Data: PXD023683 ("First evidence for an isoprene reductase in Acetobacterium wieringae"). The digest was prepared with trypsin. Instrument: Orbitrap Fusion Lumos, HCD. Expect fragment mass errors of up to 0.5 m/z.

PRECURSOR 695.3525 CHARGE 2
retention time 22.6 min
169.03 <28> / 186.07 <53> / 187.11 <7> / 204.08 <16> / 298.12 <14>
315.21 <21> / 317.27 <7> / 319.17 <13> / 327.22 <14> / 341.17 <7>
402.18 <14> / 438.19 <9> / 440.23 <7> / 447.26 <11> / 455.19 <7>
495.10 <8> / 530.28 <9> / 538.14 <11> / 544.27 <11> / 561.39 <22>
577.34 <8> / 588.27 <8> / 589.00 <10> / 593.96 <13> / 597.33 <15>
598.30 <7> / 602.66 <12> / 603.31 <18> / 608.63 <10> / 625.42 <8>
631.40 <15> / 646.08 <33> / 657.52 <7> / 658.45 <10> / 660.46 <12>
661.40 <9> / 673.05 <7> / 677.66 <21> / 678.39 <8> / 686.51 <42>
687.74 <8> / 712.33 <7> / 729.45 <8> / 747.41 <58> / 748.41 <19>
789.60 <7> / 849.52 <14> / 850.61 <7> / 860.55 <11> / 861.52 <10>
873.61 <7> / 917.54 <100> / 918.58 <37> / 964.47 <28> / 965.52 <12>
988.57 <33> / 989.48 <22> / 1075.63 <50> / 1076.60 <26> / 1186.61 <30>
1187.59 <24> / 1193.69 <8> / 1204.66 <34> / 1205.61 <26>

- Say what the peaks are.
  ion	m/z
b2-NH3	169.03
b2	186.07
y2	204.08
b3-NH3	298.12
b3	315.21
y3	319.17
b4	402.18
y4	447.26
b5-H2O	455.19
y10^2	495.10
b6	530.28
y5-NH3	544.27
y5	561.39
b12^2 or y12-H2O^2	593.96
y12^2	603.31
b7-H2O	625.42
y6	660.46
precursor-H2O^2	686.51
b8-H2O	712.33
y7-H2O	729.45
y7	747.41
y7 13C	748.41
y8	860.55
y9	917.54
y9 13C	918.58
y10	988.57
y10 13C	989.48
y11	1075.63
y11 13C	1076.60
b12	1186.61
y12	1204.66
y12 13C	1205.61

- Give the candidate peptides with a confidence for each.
  GQESAGISVNKDGK
ID confidence: confident, 99%
Alternative assignments: none in contention

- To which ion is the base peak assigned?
  Assignment for m/z 917.54: y9, i.e. the last 9 residues (GISVNKDGK), charge 1+.

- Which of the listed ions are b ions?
  b2, b3, b4, b6 and b12.

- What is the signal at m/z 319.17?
  The ion y3 gives the peak at m/z 319.17; it corresponds to the last 3 residues (DGK), charge 1+.

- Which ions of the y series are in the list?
  y2, y3, y4, y5, y6, y7, y8, y9, y10, y11 and y12.